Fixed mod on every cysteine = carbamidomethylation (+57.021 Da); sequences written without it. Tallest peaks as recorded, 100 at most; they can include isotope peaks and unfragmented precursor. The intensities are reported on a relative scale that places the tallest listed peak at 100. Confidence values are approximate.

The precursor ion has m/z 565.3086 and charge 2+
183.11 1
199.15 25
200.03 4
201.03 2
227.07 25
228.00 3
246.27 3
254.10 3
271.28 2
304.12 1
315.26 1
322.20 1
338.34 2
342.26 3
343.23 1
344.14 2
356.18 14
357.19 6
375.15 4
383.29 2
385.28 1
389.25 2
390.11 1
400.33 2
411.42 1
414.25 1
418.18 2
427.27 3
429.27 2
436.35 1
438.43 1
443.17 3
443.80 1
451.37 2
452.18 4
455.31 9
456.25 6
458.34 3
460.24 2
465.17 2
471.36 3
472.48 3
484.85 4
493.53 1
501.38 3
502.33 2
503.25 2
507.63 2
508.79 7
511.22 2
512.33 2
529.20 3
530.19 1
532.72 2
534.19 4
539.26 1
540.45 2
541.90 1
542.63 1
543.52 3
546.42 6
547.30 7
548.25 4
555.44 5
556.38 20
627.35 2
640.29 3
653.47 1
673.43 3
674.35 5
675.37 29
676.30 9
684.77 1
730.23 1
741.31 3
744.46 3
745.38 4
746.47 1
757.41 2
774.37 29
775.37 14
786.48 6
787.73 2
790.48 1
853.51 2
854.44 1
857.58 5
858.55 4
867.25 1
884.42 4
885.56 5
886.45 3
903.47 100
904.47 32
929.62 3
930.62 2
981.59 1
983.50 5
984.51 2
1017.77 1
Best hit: LIEVDGQEVK - high, 99%
Modifications: none | Explained intensity: 63% | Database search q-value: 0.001 | Protein match: DNA-directed RNA polymerase subunit beta (rpoB, A0A7W0BZG7) | Protein positions: 695-704 | Stretches of unproven order: D5-Q7
Ions assigned:
| m/z | ion |
|---|---|
| 199.15 | a2 |
| 227.07 | b2 |
| 246.27 | y2 |
| 356.18 | b3 |
| 375.15 | y3 |
| 427.27 | a4 |
| 452.18 | y8^2+ |
| 455.31 | b4 |
| 508.79 | y9^2+ |
| 556.38 | prec-H2O^2+ |
| 675.37 | y6 |
| 676.30 | y6 isotope |
| 757.41 | y7-NH3 |
| 774.37 | y7 |
| 775.37 | y7 isotope |
| 884.42 | b8 |
| 903.47 | y8 |
| 904.47 | y8 isotope |
| 983.50 | b9 |
| 984.51 | b9 isotope |

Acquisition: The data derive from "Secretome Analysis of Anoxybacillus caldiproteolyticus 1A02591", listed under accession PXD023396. Sample origin: Thermaerobacillus caldiproteolyticus. The sample: strain: 1A02591; material: culture supernatant (secretome); medium: casein medium (0.3% casein, 0.2% yeast extract, artificial seawater, pH 7.5); time: 12 h growth at 55°C; extract: TCA/acetone precipitated proteins, trypsin digest; genome: JAEILW000000000. Digestion: trypsin. Instrument: LTQ Orbitrap Elite, CID. Fragment m/z values are accurate only to about 0.5.